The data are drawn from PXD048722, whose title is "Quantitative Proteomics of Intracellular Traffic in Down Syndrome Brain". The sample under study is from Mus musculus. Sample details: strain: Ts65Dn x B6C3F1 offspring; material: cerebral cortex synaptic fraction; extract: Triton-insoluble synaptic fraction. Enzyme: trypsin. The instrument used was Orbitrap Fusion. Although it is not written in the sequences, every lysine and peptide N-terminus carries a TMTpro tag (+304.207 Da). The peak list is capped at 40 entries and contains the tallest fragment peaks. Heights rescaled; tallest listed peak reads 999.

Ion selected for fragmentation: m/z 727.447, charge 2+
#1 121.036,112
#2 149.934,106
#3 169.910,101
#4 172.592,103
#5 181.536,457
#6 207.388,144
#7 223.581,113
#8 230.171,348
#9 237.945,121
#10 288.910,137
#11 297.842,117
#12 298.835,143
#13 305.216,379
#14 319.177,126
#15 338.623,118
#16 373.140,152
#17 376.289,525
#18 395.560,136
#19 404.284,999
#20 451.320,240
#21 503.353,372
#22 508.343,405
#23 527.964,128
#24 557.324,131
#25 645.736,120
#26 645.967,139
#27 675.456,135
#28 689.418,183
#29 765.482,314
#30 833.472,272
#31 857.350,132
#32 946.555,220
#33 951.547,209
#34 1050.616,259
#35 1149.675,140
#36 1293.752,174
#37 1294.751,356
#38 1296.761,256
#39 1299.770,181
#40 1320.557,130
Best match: VVEGGSGLK (prob. 0.70) or VVEGGSLGK (prob. 0.25)
These differ by one swap of neighbours.
Measured neutral mass: 1452.879 Da
Labelled peaks (top candidate): {"b1": 404.284, "a1": 376.289, "intact tag": 305.216, "b2": 503.353, "y5": 765.482, "b6": 833.472, "y8": 1050.616, "y1": 451.320, "y7": 951.547, "b4": 689.418}